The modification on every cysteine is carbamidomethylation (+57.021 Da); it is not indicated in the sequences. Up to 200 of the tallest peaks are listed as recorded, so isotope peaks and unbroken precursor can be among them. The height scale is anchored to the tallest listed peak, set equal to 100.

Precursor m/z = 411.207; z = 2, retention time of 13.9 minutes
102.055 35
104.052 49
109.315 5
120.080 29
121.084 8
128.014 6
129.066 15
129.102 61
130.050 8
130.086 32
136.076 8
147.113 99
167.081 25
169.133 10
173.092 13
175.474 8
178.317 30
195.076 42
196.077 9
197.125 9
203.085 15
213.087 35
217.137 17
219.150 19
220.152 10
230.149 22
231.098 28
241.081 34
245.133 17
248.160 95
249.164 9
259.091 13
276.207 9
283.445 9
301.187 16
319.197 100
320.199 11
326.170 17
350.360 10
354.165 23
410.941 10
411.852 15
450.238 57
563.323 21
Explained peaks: y1 at 147.113 | y2 at 248.160 | y3 at 319.197 | y4 at 450.238 | y5 at 563.323 | b2 at 259.091 | y1-H2O at 129.102 | y1-NH3 at 130.086 | y2-H2O at 230.149 | y3-H2O at 301.187 | b2-H2O at 241.081 | b3-H2O at 354.165 | a1 at 102.055 | a2 at 231.098 | internal AT at 173.092 | internal MA at 203.085 | internal IM-CO at 217.137 | internal IM at 245.133 | Imm-M at 104.052 | y2 M+1 at 249.164 | y3 M+1 at 320.199
Candidate sequences:
  EEIMATK (0.99)
Modifications: none; Chemical formula: C34H60N8O13S; Share of listed intensity explained: 69%; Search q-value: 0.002; Precursor neutral mass: 820.399 Da; Order not fixed by the main ion series: none

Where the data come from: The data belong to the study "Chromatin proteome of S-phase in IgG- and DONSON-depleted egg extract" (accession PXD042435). Sample: Xenopus laevis. Sample conditions: material: egg extract replicating chromatin; fraction: band 08. Digestion protease: trypsin. Run on Orbitrap Fusion Lumos.